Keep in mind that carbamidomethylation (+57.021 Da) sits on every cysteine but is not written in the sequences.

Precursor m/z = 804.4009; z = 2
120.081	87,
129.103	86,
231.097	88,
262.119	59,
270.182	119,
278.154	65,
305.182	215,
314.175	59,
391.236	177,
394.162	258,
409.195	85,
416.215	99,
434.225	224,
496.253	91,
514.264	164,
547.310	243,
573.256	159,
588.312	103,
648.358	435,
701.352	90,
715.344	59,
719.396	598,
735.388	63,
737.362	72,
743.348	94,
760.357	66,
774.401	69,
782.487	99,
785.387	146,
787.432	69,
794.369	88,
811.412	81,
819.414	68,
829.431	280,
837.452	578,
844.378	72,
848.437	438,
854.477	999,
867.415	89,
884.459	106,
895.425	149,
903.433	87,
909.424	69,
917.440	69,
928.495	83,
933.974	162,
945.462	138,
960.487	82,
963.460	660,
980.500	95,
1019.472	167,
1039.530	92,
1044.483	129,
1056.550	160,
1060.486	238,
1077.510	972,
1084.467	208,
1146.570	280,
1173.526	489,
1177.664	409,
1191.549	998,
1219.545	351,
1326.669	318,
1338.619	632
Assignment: LGVFNNDEATLETGK
Confidence in the match: 0.99
Calculated monoisotopic mass: 1606.7839 Da | Mass error: +2.1 ppm | Share of listed intensity explained: 47% | Backbone bonds with an ion: 10 of 14 | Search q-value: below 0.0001 | From protein: pyruvate kinase (BN1205_105190, B6KVA2) | Location: 419-433 | Observed mass: 1606.787 Da
Annotation:
120.081,imm. F
129.103,y1-H2O
231.097,internal ET
262.119,internal FN
270.182,b3
305.182,y3
416.215,y4-H2O
434.225,y4
514.264,b5-NH3
547.310,y5
648.358,y6
719.396,y7
760.357,b7
848.437,y8
945.462,y9-H2O
963.460,y9
1060.486,y10-NH3
1077.510,y10
1191.549,y11
1338.619,y12

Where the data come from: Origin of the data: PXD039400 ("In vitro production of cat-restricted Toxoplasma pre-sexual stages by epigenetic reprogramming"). The study covers Homo sapiens and Toxoplasma gondii RH. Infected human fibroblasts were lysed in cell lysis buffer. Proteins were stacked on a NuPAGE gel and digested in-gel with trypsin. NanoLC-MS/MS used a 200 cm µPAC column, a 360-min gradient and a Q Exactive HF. Experimental condition: strain: RH AP2XII-1 mAID / AP2XI-2 mAID; material: infected human foreskin fibroblast cells; genotype: AP2XII-1 and AP2XI-2 conditional double knockdown (auxin-inducible degron); treatment: indole-3-acetic acid (AP2 depletion); time: 48 h; medium: DMEM with 10% fetal bovine serum. Proteolysis was carried out with trypsin. Instrument of acquisition: Q Exactive HF.